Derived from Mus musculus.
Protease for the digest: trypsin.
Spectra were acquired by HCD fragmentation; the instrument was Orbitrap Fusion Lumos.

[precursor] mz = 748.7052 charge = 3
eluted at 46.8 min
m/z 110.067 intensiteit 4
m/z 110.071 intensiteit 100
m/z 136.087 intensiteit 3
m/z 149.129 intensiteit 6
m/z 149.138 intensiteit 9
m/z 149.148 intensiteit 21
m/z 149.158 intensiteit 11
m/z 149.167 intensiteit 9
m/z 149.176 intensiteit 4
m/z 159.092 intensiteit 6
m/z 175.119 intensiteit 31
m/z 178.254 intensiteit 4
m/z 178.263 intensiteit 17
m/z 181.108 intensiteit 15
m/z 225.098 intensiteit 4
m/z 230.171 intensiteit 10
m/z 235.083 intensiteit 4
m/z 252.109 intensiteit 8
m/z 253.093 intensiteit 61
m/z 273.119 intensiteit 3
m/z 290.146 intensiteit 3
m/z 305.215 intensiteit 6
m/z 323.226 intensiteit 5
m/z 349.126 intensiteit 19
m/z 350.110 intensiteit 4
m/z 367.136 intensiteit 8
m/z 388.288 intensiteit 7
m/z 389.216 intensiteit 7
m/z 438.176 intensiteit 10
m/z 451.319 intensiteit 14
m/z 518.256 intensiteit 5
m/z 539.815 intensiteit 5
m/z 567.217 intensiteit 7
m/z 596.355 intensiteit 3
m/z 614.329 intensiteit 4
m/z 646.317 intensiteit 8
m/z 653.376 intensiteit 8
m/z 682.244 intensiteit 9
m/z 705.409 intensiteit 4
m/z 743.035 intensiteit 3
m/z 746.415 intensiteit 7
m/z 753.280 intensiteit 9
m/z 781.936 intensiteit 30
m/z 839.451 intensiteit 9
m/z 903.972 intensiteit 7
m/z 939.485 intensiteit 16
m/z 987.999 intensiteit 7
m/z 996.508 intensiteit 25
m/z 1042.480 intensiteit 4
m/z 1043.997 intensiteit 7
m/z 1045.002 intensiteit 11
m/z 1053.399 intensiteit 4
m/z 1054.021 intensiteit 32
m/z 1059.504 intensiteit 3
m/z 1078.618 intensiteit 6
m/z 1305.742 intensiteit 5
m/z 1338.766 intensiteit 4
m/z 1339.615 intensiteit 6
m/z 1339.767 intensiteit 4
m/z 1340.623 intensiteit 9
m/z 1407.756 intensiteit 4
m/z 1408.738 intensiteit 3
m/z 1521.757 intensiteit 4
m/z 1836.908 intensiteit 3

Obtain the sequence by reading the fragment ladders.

Precursor: m/z 748.7052; charge: 3+; neutral mass: 2243.094 Da.

y series, C-terminal residue first, counted from water plus a proton (19.018):
y1 175.119: +156.101 = R
y2 290.146: +115.027 = D
y3 389.216: +99.070 = V
y4 518.256: +129.040 = E
y5 646.317: +128.061 = Q
y6 1078.618: +432.301 = K(+304.21)
y8 1305.742: +227.124 = a gap that may be A + R, or L/I + N, or Q + V (this step gives no order)
From the last y ion to the whole peptide (MH+): 938.36 = a gap (residues unknown)

b ladder, starting at 1.007 for a proton, read from the N-terminus:
b2 253.093: +252.086 = a gap that may be D + H (this step gives no order)
b3 367.136: +114.043 = N
b4 438.176: +71.040 = A
b5 567.217: +129.041 = E
b6 682.244: +115.027 = D
b7 753.280: +71.036 = A
b9 1053.399: +300.119 = a gap that may be H + Y, or N + W (this step gives no order)

Between the cleavages of b 753.280 and y 1305.742, by the precursor mass: 186.09 = W
Between the cleavages of b 1053.399 and y 1305.742, by the precursor mass: 114.03 = N
Between the cleavages of b 1053.399 and y 1078.618, by the precursor mass: 113.09 = L/I

These steps get as far as <252.086>NAEDAWNLK(tmtpro)QEVDR, leaving the gaps open. Read L as L or I.

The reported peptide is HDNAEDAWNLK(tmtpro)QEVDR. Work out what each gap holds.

HD weighs 252.086, for the gap of 252.086.
The peptide's calculated mass is 2243.089 Da.

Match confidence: very high, 99%
Peak annotations:
mz,ion
110.071,imm. H
159.092,imm. W
175.119,y1
225.098,a2
235.083,b2-18
253.093,b2
273.119,y2-17
290.146,y2
305.215,intact tag
349.126,b3-18
350.110,b3-17
367.136,b3
389.216,y3
438.176,b4
518.256,y4
539.815,y6^2
567.217,b5
596.355,y7^2
646.317,y5
653.376,y8^2
682.244,b6
743.035,prec-17^3
746.415,y9^2
753.280,b7
781.936,y10^2
839.451,y11^2
903.972,y12^2
939.485,y13^2
987.999,y14-17^2
996.508,y14^2
1053.399,b9
1054.021,y15^2
1078.618,y6
1305.742,y8